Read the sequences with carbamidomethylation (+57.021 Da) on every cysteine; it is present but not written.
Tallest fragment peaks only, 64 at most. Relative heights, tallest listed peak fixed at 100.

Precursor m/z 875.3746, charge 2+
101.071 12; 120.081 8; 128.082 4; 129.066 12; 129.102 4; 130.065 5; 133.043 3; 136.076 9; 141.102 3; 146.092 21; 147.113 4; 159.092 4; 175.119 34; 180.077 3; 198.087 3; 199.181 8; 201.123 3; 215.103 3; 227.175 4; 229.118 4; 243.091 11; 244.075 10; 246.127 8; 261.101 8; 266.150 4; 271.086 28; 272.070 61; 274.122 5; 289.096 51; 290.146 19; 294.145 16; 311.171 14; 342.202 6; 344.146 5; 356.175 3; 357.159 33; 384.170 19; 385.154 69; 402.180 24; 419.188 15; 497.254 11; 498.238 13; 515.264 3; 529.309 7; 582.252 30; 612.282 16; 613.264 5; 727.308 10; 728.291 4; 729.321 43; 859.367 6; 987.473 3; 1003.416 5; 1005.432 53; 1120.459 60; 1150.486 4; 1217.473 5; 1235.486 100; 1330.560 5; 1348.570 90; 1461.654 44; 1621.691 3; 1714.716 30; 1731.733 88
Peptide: QCILDDFEFYEDR (secure)
PTMs: only the fixed ones
Molecular formula: C77H108N18O27S
Monoisotopic mass: 1748.7352 Da
Share of listed intensity explained: 76%
Bonds covered: 11 of 12
Order taken from the database: F7-E8
Marked peaks: 101.07 [a1], 120.08 [F immonium], 133.04 [C(cam) immonium], 136.08 [Y immonium], 175.12 [y1], 199.18 [internal IL-28], 201.12 [internal LD-28], 227.18 [internal IL], 229.12 [internal LD], 246.13 [internal CI-28], 261.10 [a2], 271.09 [b2-18], 272.07 [b2-17], 274.12 [internal CI], 289.10 [b2], 290.15 [y2], 342.20 [internal ILD], 344.15 [internal LDD], 384.17 [b3-18], 385.15 [b3-17], 402.18 [b3], 419.19 [y3], 497.25 [b4-18], 498.24 [b4-17], 515.26 [b4], 582.25 [y4], 612.28 [b5-18], 613.26 [b5-17], 727.31 [b6-18], 728.29 [b6-17], 729.32 [y5], 1003.42 [b8-18], 1005.43 [y7], 1120.46 [y8], 1150.49 [b9-18], 1217.47 [y9-18], 1235.49 [y9], 1330.56 [y10-18], 1348.57 [y10], 1461.65 [y11], 1621.69 [y12]

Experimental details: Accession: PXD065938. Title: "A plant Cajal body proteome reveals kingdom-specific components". Taxonomy: Nicotiana benthamiana. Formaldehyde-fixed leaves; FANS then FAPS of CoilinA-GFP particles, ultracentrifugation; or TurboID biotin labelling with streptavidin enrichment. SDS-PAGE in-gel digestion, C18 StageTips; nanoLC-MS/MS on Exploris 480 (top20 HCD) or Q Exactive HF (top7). Conditions of this sample: material: leaf; extract: streptavidin-enriched biotinylated proteins; treatment: biotin labelling; method: Q Exactive HF, top7; pooled peak list. The protein sample was treated with trypsin for digestion. The software merged each recognised isotope cluster into one peak at charge 1.